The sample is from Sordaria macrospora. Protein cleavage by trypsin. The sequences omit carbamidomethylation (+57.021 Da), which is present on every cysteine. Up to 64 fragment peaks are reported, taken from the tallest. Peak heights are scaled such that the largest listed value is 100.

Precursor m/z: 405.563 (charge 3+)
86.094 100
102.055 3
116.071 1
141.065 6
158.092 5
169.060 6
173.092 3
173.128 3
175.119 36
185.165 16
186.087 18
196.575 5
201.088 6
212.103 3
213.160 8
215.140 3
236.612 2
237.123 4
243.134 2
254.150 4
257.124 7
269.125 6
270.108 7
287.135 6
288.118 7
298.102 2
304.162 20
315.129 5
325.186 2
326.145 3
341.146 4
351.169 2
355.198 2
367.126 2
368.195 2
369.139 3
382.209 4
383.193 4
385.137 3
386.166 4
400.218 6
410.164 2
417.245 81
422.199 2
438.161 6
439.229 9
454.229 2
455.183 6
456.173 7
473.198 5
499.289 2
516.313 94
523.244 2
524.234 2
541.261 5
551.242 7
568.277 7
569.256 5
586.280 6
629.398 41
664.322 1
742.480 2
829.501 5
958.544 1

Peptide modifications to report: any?
Nope.

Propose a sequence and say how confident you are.
  ANAESILVLER	99%

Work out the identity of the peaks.
86.09  Imm-L/I
102.06  Imm-E
158.09  a2
169.06  b2-17
173.09  int. AE-28
175.12  y1
185.17  int. LV-28
186.09  b2
201.09  int. AE
213.16  int. LV
215.14  int. LE-28
243.13  int. LE
257.12  b3
270.11  int. AES-18
287.14  y2-17
288.12  int. AES
304.16  y2
315.13  int. NAE
369.14  b4-17
386.17  b4
400.22  y3-17
417.25  y3
455.18  b5-18
456.17  b5-17
473.20  b5
499.29  y4-17
516.31  y4
568.28  b6-18
569.26  b6-17
586.28  b6
629.40  y5
742.48  y6

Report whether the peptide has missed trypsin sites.
None present.

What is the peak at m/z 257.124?
The m/z 257.124 peak is b3, meaning the first 3 residues (ANA), charge 1+.

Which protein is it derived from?
NAD-dependent epimerase/dehydratase domain-containing protein (SMACR_06898, A0A8S8ZZ93), residues 361 to 371.

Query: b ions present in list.
b2, b3, b4, b5 and b6.